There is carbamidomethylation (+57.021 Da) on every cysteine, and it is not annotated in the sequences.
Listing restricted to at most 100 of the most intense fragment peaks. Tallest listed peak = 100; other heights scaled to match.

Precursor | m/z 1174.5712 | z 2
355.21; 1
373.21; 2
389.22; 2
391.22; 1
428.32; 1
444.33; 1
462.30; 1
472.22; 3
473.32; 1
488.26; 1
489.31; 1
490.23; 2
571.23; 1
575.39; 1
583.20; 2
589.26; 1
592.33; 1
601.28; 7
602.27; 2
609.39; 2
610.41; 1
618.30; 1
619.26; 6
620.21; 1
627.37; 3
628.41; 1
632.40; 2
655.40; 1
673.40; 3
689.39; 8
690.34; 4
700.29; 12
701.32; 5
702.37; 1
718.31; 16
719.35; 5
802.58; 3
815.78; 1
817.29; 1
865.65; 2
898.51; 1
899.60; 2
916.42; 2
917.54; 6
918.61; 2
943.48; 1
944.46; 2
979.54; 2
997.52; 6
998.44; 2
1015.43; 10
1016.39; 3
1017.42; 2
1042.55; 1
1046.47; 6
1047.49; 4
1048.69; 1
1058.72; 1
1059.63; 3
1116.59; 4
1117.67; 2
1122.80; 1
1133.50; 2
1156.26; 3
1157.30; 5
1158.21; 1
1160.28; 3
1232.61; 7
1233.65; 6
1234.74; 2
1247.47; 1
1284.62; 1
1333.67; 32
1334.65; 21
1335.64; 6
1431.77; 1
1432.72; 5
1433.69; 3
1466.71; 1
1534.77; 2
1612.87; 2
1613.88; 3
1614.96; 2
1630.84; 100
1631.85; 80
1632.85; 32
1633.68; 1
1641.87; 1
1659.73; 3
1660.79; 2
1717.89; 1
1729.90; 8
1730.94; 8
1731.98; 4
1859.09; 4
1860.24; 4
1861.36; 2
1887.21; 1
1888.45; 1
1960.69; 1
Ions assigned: 689.39 y7; 802.58 y8 +I; 917.54 y9 +D; 1046.47 y10 +E; 1232.61 y11 +W; 1333.67 y12 +T; 1432.72 y13 +V; 1630.84 y15 +PT; 1729.90 y16 +V; 1859.09 y17 +E; 979.54 y18(2+) +V; 1059.63 y19(2+) +C; 619.26 b5; 718.31 b6 +V; 1015.43 b9 +PTV; 1116.59 b10 +T; 1659.73 b14; 1612.87 y15-H2O; 1613.88 y15-NH3; 472.22 b4-H2O; 601.28 b5-H2O; 700.29 b6-H2O; 997.52 b9-H2O; 602.27 b5-H2O iso1; 620.21 b5 iso1; 719.35 b6 iso1; 918.61 y9 iso1; 1016.39 b9 iso1; 1047.49 y10 iso1; 1117.67 b10 iso1; 1233.65 y11 iso1; 1334.65 y12 iso1; 1433.69 y13 iso1; 1614.96 y15-NH3 iso1; 1631.85 y15 iso1; 1660.79 b14 iso1; 1730.94 y16 iso1; 1860.24 y17 iso1
Call: ETCVEVPTVTWEDIGGLESVK, 99%
Modifications: only the fixed ones; Elemental formula: C102H162N24O37S; Intensity explained: 74%; Backbone bonds with an ion: 12 of 20; Order not shown by the fragments: E1-T2, P7-T8, G15-K21

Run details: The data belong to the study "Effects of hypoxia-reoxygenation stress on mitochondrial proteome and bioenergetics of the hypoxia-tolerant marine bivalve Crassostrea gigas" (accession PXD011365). Origin (species): Magallana gigas. Recorded for this sample: material: gill mitochondria; extract: phosphoprotein-enriched mitochondrial proteins. The peptides come from proteins digested with trypsin. Fragment tolerance: 0.5 m/z.